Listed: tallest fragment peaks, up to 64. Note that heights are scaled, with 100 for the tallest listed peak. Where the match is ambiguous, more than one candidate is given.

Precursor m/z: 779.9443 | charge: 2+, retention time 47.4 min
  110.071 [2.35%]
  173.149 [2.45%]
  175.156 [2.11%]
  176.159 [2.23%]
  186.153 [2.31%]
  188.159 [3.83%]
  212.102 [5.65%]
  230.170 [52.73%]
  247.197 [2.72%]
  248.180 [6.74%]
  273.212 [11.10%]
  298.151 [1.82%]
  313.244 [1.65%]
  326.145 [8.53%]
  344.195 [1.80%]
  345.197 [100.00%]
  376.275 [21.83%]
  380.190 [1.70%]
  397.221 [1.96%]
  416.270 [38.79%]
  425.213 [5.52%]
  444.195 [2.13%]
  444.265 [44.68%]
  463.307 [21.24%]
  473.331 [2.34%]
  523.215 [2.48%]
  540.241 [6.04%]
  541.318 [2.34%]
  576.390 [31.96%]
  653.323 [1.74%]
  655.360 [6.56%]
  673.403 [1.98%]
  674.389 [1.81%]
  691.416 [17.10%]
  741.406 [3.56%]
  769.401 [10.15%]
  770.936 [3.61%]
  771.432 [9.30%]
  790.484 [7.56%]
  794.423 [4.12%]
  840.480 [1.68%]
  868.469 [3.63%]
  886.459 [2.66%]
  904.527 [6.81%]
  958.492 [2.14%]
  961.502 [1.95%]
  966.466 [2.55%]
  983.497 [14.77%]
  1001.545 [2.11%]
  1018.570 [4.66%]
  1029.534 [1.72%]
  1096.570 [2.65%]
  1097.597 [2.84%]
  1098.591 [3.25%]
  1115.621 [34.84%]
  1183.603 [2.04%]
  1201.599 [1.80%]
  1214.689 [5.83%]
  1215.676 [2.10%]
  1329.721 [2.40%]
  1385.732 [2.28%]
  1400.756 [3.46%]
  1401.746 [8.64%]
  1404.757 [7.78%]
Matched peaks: y1 = 376.275 | y2 = 463.307 | y3 = 576.390 | y4 = 691.416 | y5 = 790.484 | y6 = 904.527 | y7 = 1018.570 | y8 = 1115.621 | y9 = 1214.689 | b1 = 345.197 | b2 = 444.265 | b3 = 541.318 | b4 = 655.360 | b5 = 769.401 | b6 = 868.469 | b7 = 983.497 | b8 = 1096.570 | b9 = 1183.603 | y4-H2O = 673.403 | y4-NH3 = 674.389 | y7-NH3 = 1001.545 | y8-NH3 = 1098.591 | b7-NH3 = 966.466 | a2 = 416.270 | a5 = 741.406 | a6 = 840.480 | p-H2O++ = 770.936 | p-NH3++ = 771.432 | int(PN) = 212.102 | int(PNN) = 326.145 | int(VPNN) = 425.213 | int(PNNVD) = 540.241 | int(PNNVDL) = 653.323 | whole tag = 230.170
Best candidate: [+229.1629]-DVPNNVDLSK[+229.1629] (0.99)
Modifications: a TMT 6/10/11-plex tag on the N-terminus and a TMT 6/10/11-plex tag on K10 | Formula: C62[13C]8H117N15[15N]2O22 | Measured neutral mass: 1557.874 Da | Order taken from the database: none

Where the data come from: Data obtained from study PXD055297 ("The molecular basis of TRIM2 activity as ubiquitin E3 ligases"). Species in the dataset: Homo sapiens and Mus musculus. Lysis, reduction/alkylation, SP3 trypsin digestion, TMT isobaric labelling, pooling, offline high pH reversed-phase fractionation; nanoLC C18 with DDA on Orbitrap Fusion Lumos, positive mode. Sample details: method: TMT isobaric labelling, high pH reversed-phase fractionation, nanoLC-MS/MS DDA; fraction: fraction 10. Peptides were produced with trypsin as the protease. Fragmentation type: HCD.